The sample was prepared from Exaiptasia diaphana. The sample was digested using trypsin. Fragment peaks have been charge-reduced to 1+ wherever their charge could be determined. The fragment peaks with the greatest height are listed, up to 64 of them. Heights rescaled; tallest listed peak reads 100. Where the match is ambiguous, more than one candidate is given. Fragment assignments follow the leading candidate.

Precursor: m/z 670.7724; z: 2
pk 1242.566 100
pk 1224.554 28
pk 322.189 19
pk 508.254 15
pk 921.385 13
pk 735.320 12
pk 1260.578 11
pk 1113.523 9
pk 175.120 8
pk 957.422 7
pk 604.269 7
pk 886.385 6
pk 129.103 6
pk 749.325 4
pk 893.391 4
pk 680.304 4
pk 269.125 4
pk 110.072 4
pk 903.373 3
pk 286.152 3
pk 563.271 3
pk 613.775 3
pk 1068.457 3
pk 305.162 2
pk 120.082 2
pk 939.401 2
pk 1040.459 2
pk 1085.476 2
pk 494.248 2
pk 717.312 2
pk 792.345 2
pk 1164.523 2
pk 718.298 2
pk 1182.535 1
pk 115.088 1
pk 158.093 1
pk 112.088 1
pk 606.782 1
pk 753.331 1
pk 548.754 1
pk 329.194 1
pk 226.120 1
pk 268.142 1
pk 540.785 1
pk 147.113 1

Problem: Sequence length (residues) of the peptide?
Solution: A total of 11 residues.

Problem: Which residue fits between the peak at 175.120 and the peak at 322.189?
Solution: It works out to 147.069, which fits phenylalanine (F) (residue mass 147.068).

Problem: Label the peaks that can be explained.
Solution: imm. H at 110.072; imm. R-NH3 at 112.088; imm. F at 120.082; y1-NH3 at 158.093; y1 at 175.120; b2-H2O at 268.142; b2-NH3 at 269.125; b2 at 286.152; y2-NH3 at 305.162; y2 at 322.189; a3 at 329.194; b4 at 494.248; y4 at 508.254; b5-H3PO4 at 563.271; y6 at 680.304; b7-H3PO4 at 735.320; y7-H3PO4 at 749.325; b8-H3PO4 at 792.345; y8-H3PO4 at 886.385; b9-H3PO4 at 921.385; y9-H3PO4 at 957.422; b10-H3PO4 at 1068.457; y10-H3PO4 at 1113.523

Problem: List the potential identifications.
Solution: ERAHS[+79.9663]GDGEFR - 0.99

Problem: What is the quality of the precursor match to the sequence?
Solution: Against the calculated m/z of 670.7726, the error is -0.3 ppm.